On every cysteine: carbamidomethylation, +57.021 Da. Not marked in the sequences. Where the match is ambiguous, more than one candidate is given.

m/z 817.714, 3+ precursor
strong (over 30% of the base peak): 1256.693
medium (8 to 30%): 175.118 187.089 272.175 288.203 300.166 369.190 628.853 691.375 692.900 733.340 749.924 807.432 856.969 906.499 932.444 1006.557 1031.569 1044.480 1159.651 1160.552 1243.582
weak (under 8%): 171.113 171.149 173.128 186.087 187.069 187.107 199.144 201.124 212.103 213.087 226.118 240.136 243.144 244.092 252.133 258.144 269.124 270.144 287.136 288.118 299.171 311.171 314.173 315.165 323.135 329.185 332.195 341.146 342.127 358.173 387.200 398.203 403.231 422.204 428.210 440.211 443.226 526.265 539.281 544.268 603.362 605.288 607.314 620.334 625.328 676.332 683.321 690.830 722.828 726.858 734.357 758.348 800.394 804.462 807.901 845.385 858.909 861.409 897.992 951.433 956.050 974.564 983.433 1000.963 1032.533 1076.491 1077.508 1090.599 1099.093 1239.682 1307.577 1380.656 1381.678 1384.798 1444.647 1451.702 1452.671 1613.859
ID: LWSVGETYAHM(+15.99)EVAQGASDDLR
Est. probability: 0.99
Other possibilities: none
Mods: oxidation on M11
Theoretical neutral mass: 2450.1172 Da
Matched intensity: 31%
Backbone bonds with an ion: 15 of 21
Species: Cupriavidus metallidurans
Measured neutral mass: 2450.120 Da
What each peak is: 175.118 is y1, 272.175 is a2, 288.118 is int. GET, 288.203 is y2, 299.171 is int. VAQ, 300.166 is b2, 358.173 is y7-H2O++, 369.190 is b3-H2O, 387.200 is b3, 403.231 is y3, 422.204 is y8-H2O++, 605.288 is y5, 676.332 is y6, 690.830 is y13-CH4SO++, 722.828 is y13++, 733.340 is y7, 758.348 is y14++, 861.409 is y8, 932.444 is y9, 951.433 is y18-CH4SO++, 983.433 is y18++, 1044.480 is y20-CH4SO++, 1076.491 is y20++, 1160.552 is y11, 1243.582 is y12-CH4SO, 1307.577 is y12, 1380.656 is y13-CH4SO, 1444.647 is y13

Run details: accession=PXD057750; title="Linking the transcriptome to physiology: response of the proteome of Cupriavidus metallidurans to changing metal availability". Derived from Cupriavidus metallidurans CH34. Conditions of this sample: medium: Tris-buffered mineral salt medium with sodium gluconate. Digest: trypsin. MS/MS on Orbitrap Exploris 480, fragmentation by HCD.